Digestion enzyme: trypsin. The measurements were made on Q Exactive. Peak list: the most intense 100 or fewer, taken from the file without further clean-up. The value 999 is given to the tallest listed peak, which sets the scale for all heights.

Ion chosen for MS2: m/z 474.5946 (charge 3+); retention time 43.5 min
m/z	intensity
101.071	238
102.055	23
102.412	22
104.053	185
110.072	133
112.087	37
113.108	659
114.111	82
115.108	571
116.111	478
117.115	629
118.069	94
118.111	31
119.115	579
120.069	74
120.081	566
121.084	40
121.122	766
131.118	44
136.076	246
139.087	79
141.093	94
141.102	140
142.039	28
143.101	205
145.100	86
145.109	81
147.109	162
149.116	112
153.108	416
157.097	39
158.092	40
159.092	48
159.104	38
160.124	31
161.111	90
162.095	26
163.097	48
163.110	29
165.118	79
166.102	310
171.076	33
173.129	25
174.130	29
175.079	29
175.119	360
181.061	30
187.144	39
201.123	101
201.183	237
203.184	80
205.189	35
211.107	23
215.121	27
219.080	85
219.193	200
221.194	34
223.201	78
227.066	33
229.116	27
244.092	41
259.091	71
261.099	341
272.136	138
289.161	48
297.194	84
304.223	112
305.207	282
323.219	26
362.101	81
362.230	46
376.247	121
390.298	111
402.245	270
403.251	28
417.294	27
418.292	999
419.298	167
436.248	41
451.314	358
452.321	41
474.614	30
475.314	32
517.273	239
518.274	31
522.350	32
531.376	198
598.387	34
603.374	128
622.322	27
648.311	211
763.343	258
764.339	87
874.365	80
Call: (itraq8)-LLQDMDINR
Probability: 99%
Formula: C53[13C]7H104N17[15N]O19S
Calculated monoisotopic mass: 1420.7651 Da
Share of listed intensity explained: 54%
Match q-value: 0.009
Observed mass: 1420.762 Da
Marked peaks: 101.071 Q immonium, 104.053 M immonium, 112.087 R-17 immonium, 113.108 reporter ion, 114.111 reporter ion, 115.108 reporter ion, 116.111 reporter ion, 117.115 reporter ion, 118.111 reporter ion, 119.115 reporter ion, 121.122 reporter ion, 158.092 y1-17, 175.119 y1, 272.136 y2-17, 289.161 y2, 362.101 int. DMD, 390.298 a1, 402.245 y3, 403.251 y3 M+1, 418.292 b1, 419.298 b1 M+1, 517.273 y4, 518.274 y4 M+1, 531.376 b2, 648.311 y5, 763.343 y6, 764.339 y6 M+1, 874.365 y7-17